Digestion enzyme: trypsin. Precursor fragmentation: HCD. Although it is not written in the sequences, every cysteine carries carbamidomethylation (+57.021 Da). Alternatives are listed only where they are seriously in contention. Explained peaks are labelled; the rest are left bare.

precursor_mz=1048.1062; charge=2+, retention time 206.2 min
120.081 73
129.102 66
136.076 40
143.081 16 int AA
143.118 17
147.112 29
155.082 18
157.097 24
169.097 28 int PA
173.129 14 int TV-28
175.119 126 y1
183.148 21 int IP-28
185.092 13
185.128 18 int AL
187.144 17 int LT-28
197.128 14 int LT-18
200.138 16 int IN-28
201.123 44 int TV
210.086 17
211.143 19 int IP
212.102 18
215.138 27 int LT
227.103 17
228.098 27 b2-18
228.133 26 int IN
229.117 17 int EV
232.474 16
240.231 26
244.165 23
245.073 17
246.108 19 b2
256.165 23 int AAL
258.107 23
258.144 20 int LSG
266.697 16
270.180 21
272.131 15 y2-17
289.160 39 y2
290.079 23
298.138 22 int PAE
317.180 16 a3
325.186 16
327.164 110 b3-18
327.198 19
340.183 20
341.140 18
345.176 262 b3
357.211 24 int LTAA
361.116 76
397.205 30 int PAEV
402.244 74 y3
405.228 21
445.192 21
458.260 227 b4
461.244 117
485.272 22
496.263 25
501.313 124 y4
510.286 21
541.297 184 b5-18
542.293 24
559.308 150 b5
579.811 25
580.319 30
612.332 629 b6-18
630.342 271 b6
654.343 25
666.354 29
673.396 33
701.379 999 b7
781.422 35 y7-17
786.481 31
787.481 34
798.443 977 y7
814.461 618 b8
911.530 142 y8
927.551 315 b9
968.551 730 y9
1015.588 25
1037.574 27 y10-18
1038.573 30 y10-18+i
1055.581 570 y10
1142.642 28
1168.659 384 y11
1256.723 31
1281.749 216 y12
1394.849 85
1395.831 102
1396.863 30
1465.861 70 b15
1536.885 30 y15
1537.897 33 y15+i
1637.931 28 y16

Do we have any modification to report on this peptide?
Affirmative: carbamylation on the N-terminus.

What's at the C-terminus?
R, arginine.

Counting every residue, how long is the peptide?
The peptide has 20 residues.

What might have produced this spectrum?
[Carbamyl]-TTVLTAALLLSGIPAEVINR
Estimated confidence: 99%